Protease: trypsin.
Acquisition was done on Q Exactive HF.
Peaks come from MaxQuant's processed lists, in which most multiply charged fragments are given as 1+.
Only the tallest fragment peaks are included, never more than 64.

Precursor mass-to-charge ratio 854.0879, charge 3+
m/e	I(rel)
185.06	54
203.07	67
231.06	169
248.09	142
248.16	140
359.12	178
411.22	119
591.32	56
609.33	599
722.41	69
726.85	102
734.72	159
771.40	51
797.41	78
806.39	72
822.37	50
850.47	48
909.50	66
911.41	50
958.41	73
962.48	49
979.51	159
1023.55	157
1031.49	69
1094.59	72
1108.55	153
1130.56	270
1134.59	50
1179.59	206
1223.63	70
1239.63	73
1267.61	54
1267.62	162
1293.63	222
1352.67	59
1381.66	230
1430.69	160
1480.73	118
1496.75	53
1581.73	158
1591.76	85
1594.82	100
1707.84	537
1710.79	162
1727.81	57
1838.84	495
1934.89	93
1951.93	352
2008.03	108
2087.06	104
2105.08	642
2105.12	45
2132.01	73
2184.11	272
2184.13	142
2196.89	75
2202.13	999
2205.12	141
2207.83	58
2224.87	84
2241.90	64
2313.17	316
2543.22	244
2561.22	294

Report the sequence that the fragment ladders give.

The precursor's neutral mass is 2559.242 Da, given m/z 854.0879 and charge 3+.

y series (read from the C-terminus; start 19.018, water plus a proton):
y2 248.16: +229.14 = a gap that fits K + T (order open)
y3 411.22: +163.06 = Y
y5 609.33: +198.11 = a gap that fits P + T (order open)
y6 722.41: +113.08 = L/I
y7 850.47: +128.06 = Q
y8 979.51: +129.04 = E
y9 1108.55: +129.04 = E
y10 1179.59: +71.04 = A
y11 1293.63: +114.04 = N
y12 1430.69: +137.06 = H
y ion 2008.03: +577.34 = an unresolved gap
y ion 2105.08: +97.05 = P
y ion 2202.13: +97.05 = P
From the end of the y ladder to the whole peptide (MH+): 358.12 = an unresolved gap

b ladder, starting at 1.007 for a proton, read from the N-terminus:
b2 231.06: +230.05 = a gap consistent with D + D
b3 359.12: +128.06 = Q
b ion 806.39: +447.27 = an unresolved gap
b ion 1031.49: +225.10 = a gap that fits P + Q (order open)
b ion 1130.56: +99.07 = V
b ion 1267.61: +137.05 = H
b ion 1381.66: +114.05 = N
b ion 1581.73: +200.07 = a gap that fits A + E (order open)
b ion 1710.79: +129.06 = E
b ion 1838.84: +128.05 = Q
b ion 1951.93: +113.09 = L/I

Given the precursor mass, the b ion at 806.39 and the y ion at 2008.03 break bonds that are 253.16 apart: a gap that fits P + R (order open)

The steps fix [230.05]QPP[253.16][225.10]VHNAEEQL[198.11]Y[229.14], where a mass stands for residues that they leave open. Mass does not tell L from I, so L stands for either.

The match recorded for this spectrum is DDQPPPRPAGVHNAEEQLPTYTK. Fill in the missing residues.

Gap 230.05 -> DD (230.054)
Gap 253.16 -> PR (253.154)
Gap 225.10 -> PAG (225.111)
Gap 198.11 -> PT (198.100)
Gap 229.14 -> TK (229.143)
Calculated mass 2559.235 Da; observed 2559.242 Da.

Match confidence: near certain
Peak annotations:
2202.13,y20
2105.08,y19
609.33,y5
1838.84,b17
1951.93,b18
2313.17,y21-NH3
1130.56,b11
1381.66,b13
1293.63,y11
1179.59,y10
359.12,b3
231.06,b2
1710.79,b16
1430.69,y12
734.72,y20 3+
979.51,y8
1581.73,b15
1108.55,y9
2184.13,y20-H2O
248.16,y2
411.22,y3
2008.03,y18
2087.06,y19-H2O
726.85,b14 2+
1934.89,b18-NH3
1239.63,a12
2132.01,b20-H2O
806.39,b7
722.41,y6
1031.49,b10
203.07,a2
591.32,y5-H2O
1267.61,b12
911.41,b17-NH3 2+
962.48,y8-NH3
850.47,y7